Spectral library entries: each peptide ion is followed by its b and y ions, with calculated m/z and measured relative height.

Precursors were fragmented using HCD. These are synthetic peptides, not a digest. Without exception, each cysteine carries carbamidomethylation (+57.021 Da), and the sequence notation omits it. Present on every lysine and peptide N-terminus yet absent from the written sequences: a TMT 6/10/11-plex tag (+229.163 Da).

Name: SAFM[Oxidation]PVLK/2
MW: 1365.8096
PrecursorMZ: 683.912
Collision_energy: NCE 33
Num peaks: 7
317.202 285 b1
376.276 428 y1
388.239 428 b2
489.360 285 y2
535.308 500 b3
682.343 357 b4
685.481 999 y4

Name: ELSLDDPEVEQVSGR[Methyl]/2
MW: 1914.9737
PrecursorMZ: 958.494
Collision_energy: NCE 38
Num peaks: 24
189.135 130 y1
246.156 30 y2
333.188 40 y3
359.213 450 b1
432.257 30 y4
472.297 190 b2
559.329 200 b3
560.315 110 y5
672.413 60 b4
689.358 30 y6
787.440 240 b5
788.426 120 y7
902.467 629 b6
917.469 20 y8
1014.521 999 y9
1128.562 130 b8
1129.548 160 y10
1227.631 30 b9
1244.575 50 y11
1356.673 40 b10
1357.659 30 y12
1444.691 60 y13
1484.732 20 b11
1557.776 60 y14

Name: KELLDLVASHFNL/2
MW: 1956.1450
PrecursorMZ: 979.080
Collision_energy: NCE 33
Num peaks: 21
530.272 410 y4
585.879 340 b6++
587.428 120 b1
617.304 300 y5
635.413 380 b7++
670.931 679 b8++
688.341 220 y6
714.447 999 b9++
716.471 110 b2
782.977 789 b10++
787.410 50 y7
829.555 110 b3
856.511 699 b11++
900.494 150 y8
913.532 739 b12++
942.639 150 b4
1057.666 559 b5
1170.750 240 b6
1269.818 450 b7
1340.855 350 b8
1427.887 340 b9

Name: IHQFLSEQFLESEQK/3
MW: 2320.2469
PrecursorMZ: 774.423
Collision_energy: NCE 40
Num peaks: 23
240.660 40 b2++
304.690 999 b3++
343.254 280 b1
376.276 509 y1
378.224 719 b4++
434.766 250 b5++
478.282 170 b6++
480.313 649 b2
504.334 360 y2
542.803 120 b7++
606.832 130 b8++
608.372 579 b3
633.377 170 y3
680.367 10 b9++
720.409 420 y4
755.440 390 b4
849.452 260 y5
868.524 240 b5
955.556 80 b6
962.536 130 y6
1084.599 110 b7
1109.604 50 y7
1212.657 60 b8

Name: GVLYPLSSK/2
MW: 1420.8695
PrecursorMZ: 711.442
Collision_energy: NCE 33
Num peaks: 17
287.192 210 b1
376.276 150 y1
380.742 40 y5++
386.260 629 b2
462.274 20 y6++
463.308 150 y2
499.344 779 b3
550.340 230 y3
662.407 779 b4
663.424 320 y4
759.460 30 b5
760.477 999 y5
872.544 60 b6
923.540 220 y6
959.576 30 b7
1036.624 120 y7
1135.692 20 y8

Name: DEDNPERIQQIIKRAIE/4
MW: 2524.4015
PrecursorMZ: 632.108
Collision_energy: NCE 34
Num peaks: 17
148.060 20 y1
261.145 10 y2
345.197 40 b1
474.240 50 b2
533.009 80 y11+++
536.358 20 y7++
543.257 40 b7++
589.267 509 b3
608.374 50 y13+++
646.388 999 y14+++
663.828 40 b9++
680.049 40 b13+++
684.730 60 y15+++
703.310 120 b4
720.959 80 y10++
727.745 50 y16+++
929.405 20 b6

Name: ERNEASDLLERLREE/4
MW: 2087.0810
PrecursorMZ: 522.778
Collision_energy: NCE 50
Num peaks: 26
148.060 50 y1
258.161 80 b2++
315.182 60 b3++
351.698 70 y5++
359.213 90 b1
379.703 140 b4++
415.222 50 b5++
433.204 40 y3
444.237 20 y11+++
458.738 90 b6++
472.762 20 y7++
515.314 10 b2
516.251 999 b7++
529.304 160 y8++
546.288 80 y4
552.635 10 b12+++
572.793 60 b8++
586.817 20 y9++
629.335 20 b9++
630.333 40 y10++
665.852 30 y11++
693.857 20 b10++
702.389 10 y5
758.399 10 b4
916.469 10 b6
1031.495 50 b7